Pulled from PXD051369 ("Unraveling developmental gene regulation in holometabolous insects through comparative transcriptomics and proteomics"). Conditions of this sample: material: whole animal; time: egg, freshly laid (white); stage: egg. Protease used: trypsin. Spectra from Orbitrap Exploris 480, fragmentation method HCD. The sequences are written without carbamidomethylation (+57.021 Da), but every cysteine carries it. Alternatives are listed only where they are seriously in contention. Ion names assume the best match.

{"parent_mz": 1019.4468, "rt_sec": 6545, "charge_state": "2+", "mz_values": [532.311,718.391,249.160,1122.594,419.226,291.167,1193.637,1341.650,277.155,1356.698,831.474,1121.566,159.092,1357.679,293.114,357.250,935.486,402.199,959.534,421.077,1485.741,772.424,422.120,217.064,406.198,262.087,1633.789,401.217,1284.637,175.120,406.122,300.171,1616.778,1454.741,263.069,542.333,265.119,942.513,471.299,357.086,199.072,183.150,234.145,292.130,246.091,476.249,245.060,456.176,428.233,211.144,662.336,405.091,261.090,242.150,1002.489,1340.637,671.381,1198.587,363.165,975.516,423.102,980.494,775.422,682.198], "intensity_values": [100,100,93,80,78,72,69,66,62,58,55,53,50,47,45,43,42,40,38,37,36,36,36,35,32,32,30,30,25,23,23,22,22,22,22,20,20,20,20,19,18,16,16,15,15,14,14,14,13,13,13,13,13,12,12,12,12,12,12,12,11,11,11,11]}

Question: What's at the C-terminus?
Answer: K, that is, lysine.

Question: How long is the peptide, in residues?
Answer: The peptide has 16 residues.

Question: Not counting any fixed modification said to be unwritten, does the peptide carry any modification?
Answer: Yes - oxidation on M1.

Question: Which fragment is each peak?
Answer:
234.145	y_2
291.167	y_3
419.226	y_4
532.311	y_5
718.391	y_6
831.474	y_7
959.534	y_8
1122.594	y_9
1193.637	y_10
1356.698	y_11
1485.741	y_12
1616.778	y_13
262.087	b_2
422.120	b_3
682.198	b_5
401.217	y_4-H2O
402.199	y_4-NH3
942.513	y_8-NH3
245.060	b_2-NH3
405.091	b_3-NH3
242.150	int(QL)
261.090	int(ME)
265.119	int(EY-CO)
292.130	int(YQ)
293.114	int(EY)
300.171	int(LW)
363.165	int(AYQ)
406.122	int(NCM)
428.233	int(QLW)
476.249	int(AYQL)
159.092	imm. W

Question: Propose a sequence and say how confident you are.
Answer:
- M[Oxidation]NCMEYAYQLWLQGSK 99%